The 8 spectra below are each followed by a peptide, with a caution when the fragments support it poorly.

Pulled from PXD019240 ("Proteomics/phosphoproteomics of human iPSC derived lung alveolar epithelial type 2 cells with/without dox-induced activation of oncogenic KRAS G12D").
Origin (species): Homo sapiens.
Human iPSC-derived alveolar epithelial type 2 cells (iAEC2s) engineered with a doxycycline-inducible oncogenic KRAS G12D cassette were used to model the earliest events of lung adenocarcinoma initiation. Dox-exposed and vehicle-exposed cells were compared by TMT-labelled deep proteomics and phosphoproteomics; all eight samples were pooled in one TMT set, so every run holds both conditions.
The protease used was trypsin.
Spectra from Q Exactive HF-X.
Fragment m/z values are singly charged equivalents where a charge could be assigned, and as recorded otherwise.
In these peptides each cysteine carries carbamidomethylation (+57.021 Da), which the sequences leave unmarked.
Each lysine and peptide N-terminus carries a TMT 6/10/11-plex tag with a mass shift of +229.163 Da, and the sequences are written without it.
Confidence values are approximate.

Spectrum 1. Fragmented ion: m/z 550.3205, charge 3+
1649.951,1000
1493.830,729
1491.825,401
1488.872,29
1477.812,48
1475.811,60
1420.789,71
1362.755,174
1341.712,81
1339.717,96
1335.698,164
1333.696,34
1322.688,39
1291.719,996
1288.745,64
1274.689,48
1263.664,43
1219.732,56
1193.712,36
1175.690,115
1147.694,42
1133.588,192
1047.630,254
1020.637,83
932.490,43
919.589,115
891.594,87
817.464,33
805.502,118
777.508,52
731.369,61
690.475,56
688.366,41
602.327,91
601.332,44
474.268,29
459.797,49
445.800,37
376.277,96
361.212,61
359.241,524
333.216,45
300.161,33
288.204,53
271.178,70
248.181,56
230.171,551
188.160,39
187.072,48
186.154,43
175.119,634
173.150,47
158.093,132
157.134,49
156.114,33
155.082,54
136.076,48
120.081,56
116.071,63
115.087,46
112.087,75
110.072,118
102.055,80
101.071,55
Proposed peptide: MKSLEQDALR
Estimated confidence: 0.99
Calculated monoisotopic mass: 1647.9384 Da; Explained intensity: 36%
Peak labels: 101.071 immonium Q, 102.055 immonium E, 112.087 immonium R-NH3, 158.093 y1-NH3, 175.119 y1, 230.171 whole tag, 271.178 y2-NH3, 288.204 y2, 333.216 a1, 359.241 y3, 361.212 b1, 459.797 b4^2+, 474.268 y4, 602.327 y5, 690.475 a2, 731.369 y6, 777.508 a3, 805.502 b3, 1047.630 b5, 1147.694 a6, 1175.690 b6, 1288.745 y9

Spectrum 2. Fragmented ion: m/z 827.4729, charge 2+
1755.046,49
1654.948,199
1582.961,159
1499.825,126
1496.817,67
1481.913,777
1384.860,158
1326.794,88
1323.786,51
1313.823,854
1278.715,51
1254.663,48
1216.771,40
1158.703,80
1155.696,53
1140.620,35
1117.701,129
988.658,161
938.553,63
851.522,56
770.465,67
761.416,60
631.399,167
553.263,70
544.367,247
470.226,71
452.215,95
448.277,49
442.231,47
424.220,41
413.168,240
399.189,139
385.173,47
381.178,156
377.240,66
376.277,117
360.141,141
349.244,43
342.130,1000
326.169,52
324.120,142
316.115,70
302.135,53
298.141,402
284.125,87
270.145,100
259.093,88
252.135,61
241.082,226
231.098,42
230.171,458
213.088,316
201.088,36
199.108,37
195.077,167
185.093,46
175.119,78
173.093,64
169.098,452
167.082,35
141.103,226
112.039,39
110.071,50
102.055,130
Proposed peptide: FAAQNLHQNLIR
Estimated confidence: 0.60
Peak labels: 110.071 immonium H, 175.119 y1, 230.171 whole tag, 349.244 a1, 377.240 b1, 448.277 b2, 761.416 b5

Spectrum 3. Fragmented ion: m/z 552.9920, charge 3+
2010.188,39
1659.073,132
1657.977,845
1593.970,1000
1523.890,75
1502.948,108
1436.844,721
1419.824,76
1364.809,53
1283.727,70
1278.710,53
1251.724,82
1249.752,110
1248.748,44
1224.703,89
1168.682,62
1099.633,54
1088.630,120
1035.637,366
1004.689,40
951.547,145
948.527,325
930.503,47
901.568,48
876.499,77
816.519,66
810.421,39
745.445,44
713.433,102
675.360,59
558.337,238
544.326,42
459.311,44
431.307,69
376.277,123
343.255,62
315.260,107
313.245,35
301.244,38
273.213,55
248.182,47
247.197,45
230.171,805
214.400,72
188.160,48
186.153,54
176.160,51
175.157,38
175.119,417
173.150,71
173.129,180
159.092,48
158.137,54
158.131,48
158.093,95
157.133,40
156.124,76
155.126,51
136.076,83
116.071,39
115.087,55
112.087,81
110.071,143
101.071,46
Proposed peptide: LM(+15.99)KHDVNLGR
Estimated confidence: 0.90
Calculated monoisotopic mass: 1655.9547 Da; Explained intensity: 29%
Peak labels: 110.071 immonium H, 112.087 immonium R-NH3, 158.093 y1-NH3, 175.119 y1, 230.171 whole tag, 315.260 a1, 343.255 b1, 558.337 y5, 810.421 y7, 1035.637 b5-CH4SO, 1099.633 b5, 1248.748 b7-CH4SO

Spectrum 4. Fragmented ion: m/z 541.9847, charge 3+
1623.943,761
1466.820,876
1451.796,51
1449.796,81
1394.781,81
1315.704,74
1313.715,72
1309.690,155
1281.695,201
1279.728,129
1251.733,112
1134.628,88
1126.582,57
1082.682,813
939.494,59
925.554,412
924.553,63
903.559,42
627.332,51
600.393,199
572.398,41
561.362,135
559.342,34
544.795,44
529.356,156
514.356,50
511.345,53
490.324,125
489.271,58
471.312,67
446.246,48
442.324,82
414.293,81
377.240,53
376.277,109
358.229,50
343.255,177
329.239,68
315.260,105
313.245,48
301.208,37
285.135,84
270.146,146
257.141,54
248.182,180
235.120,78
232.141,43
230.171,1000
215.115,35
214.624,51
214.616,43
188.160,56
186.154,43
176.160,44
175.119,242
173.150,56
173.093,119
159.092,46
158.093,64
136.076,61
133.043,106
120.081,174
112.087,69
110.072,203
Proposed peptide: LFACSNKIGR
Estimated confidence: 0.99
Calculated monoisotopic mass: 1622.9332 Da; Explained intensity: 40%
Peak labels: 112.087 immonium R-NH3, 120.081 immonium F, 133.043 immonium C(cam), 158.093 y1-NH3, 175.119 y1, 215.115 y2-NH3, 230.171 whole tag, 232.141 y2, 315.260 a1, 343.255 b1, 490.324 b2, 561.362 b3, 903.559 y6, 1134.628 y8, 1251.733 a7, 1279.728 b7, 1281.695 y9, 1623.943 parent

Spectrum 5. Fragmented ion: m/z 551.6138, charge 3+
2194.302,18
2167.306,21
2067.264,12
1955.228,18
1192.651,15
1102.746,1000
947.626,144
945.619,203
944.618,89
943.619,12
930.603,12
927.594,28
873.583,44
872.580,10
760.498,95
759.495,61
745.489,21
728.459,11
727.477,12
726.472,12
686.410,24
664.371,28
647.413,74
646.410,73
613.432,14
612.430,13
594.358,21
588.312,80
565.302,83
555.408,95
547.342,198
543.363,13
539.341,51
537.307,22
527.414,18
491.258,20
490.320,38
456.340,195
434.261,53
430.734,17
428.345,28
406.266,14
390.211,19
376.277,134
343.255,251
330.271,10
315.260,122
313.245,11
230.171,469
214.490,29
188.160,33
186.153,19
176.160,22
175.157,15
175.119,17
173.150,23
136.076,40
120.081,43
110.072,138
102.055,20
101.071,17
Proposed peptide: GFMVQTGDPTGTGR
Estimated confidence: 0.90
Calculated monoisotopic mass: 1651.8191 Da; Explained intensity: 19%
Peak labels: 101.071 immonium Q, 120.081 immonium F, 175.119 y1, 230.171 whole tag, 390.211 y4, 406.266 a2, 434.261 b2, 491.258 y5, 537.307 a3, 565.302 b3, 588.312 y6, 664.371 b4

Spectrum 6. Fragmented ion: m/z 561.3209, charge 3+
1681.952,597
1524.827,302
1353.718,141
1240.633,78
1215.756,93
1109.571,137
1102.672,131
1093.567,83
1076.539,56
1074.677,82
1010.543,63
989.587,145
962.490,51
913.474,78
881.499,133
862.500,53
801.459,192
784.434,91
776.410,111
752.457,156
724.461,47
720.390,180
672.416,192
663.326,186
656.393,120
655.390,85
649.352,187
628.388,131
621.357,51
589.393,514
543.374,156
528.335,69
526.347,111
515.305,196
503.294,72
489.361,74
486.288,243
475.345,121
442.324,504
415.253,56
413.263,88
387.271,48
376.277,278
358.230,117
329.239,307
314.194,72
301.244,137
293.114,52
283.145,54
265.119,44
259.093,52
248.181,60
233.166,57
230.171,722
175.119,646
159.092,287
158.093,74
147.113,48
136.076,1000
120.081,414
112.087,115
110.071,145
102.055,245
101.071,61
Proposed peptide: VLFYEEELVRR
Estimated confidence: 0.99
Calculated monoisotopic mass: 1680.9402 Da; Explained intensity: 65%
Peak labels: 102.055 immonium E, 112.087 immonium R-NH3, 120.081 immonium F, 136.076 immonium Y, 158.093 y1-NH3, 175.119 y1, 230.171 whole tag, 259.093 int EE, 265.119 int YE-CO, 293.114 int YE, 301.244 a1, 314.194 y2-NH3, 329.239 b1, 413.263 y3-NH3, 442.324 b2, 526.347 y4-NH3, 543.374 y4, 589.393 b3, 655.390 y5-NH3, 672.416 y5, 724.461 a4, 752.457 b4, 784.434 y6-NH3, 801.459 y6, 881.499 b5, 913.474 y7-NH3, 1010.543 b6, 1076.539 y8-NH3, 1093.567 y8, 1240.633 y9, 1353.718 y10, 1681.952 parent

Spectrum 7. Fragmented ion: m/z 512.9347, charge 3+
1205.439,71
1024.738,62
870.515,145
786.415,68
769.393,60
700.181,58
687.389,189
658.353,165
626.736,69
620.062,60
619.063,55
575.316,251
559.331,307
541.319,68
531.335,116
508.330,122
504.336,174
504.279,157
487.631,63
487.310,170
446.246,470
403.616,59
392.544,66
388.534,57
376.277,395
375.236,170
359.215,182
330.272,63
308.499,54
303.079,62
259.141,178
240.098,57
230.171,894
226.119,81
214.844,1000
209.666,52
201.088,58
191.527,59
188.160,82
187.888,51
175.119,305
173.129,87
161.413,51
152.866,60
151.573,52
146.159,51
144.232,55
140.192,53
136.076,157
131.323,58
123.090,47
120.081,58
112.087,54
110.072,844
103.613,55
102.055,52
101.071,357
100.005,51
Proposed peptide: ESLQQM(+15.99)AEVTR
Estimated confidence: 0.99
Calculated monoisotopic mass: 1535.7816 Da; Explained intensity: 44%
Peak labels: 101.071 immonium Q, 102.055 immonium E, 112.087 immonium R-NH3, 175.119 y1, 230.171 whole tag, 259.141 y2-NH3, 359.215 b1, 375.236 y3, 446.246 b2, 504.279 y4, 531.335 a3, 541.319 b3-H2O, 559.331 b3, 575.316 y5, 658.353 y6-CH4SO, 687.389 b4, 786.415 y7-CH4SO

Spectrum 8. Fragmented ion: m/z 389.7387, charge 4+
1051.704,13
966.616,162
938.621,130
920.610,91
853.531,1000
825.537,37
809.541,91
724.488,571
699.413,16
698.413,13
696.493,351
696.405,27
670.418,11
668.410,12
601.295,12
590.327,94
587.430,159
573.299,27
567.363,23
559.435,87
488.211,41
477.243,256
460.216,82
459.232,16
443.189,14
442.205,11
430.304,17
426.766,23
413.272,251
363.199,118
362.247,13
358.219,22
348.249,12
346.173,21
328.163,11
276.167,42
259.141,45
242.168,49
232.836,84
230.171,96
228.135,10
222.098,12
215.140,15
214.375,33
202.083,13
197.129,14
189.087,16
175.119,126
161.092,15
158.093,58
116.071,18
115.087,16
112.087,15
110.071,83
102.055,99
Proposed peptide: KHELLNSTR
Estimated confidence: 0.99
Calculated monoisotopic mass: 1554.9248 Da; Explained intensity: 80%
Peak labels: 102.055 immonium E, 110.071 immonium H, 112.087 immonium R-NH3, 158.093 y1-NH3, 161.092 int ST-CO, 175.119 y1, 189.087 int ST, 202.083 int NS, 228.135 int LN, 230.171 whole tag, 242.168 b2^3+, 259.141 y2-NH3, 276.167 y2, 346.173 y3-NH3, 363.199 y3, 459.232 y4-H2O, 460.216 y4-NH3, 477.243 y4, 559.435 a1, 573.299 y5-NH3, 587.430 b1, 590.327 y5, 696.493 a2, 724.488 b2, 825.537 a3, 853.531 b3, 938.621 a4, 966.616 b4